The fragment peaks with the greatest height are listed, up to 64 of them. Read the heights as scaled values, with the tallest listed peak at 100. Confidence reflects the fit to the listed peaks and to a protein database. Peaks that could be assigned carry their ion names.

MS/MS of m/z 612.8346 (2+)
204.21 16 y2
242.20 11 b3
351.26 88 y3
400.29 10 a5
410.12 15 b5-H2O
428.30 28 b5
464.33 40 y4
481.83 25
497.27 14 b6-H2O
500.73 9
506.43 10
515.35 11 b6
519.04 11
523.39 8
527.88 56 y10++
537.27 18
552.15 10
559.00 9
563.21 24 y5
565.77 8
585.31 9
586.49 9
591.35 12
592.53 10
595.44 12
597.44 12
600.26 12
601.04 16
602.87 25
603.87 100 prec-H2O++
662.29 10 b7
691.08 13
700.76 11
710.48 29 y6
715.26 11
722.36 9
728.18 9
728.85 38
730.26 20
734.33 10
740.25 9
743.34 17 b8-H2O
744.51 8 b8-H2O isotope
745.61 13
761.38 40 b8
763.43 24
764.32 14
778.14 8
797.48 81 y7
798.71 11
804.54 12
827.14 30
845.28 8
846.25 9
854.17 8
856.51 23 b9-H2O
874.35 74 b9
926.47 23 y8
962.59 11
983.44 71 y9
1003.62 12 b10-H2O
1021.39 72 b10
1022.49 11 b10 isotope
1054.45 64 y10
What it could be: {"GLAGESFVIFGK": "99%"}
Chemical formula: C58H89N13O16 | Matched intensity: 65% | Residues whose order the peaks leave open: G1-L2, G11-K12

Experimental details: The study's record names Bathymodiolus thermophilus and Bathymodiolus azoricus. Protease: trypsin. Fragment m/z values are accurate only to about 0.5.